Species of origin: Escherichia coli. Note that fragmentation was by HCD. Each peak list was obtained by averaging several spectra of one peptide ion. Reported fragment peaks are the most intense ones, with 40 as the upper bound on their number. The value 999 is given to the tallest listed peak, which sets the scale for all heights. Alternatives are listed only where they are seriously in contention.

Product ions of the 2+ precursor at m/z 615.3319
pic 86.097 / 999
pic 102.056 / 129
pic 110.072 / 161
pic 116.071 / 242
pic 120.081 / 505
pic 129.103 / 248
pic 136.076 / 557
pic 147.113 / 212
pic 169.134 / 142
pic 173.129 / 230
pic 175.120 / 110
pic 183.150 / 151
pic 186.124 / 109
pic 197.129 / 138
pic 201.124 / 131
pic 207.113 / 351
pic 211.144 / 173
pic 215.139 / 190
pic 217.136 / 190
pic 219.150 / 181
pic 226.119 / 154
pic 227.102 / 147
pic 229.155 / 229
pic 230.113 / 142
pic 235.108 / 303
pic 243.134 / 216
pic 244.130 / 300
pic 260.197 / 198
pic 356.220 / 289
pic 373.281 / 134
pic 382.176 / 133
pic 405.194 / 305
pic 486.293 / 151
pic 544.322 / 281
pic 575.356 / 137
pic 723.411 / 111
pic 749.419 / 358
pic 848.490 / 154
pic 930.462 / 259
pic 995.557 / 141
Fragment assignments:
- y1 +K, 147.113
- y2 +L, 260.197
- y5 +PAF, 575.356
- y7 +SS, 749.419
- y8 +V, 848.490
- y9 +F, 995.557
- b2 +YA, 235.108
- b3 +F, 382.176
- y1-H2O, 129.103
- a2, 207.113
- Imm-L/I, 86.097
- Imm-F, 120.081
- Imm-Y, 136.076
Plausible peptides: {"YAFVSSPAFLK": 0.99}
PTMs: none; Order taken from the database: Y1-A2, P7-F9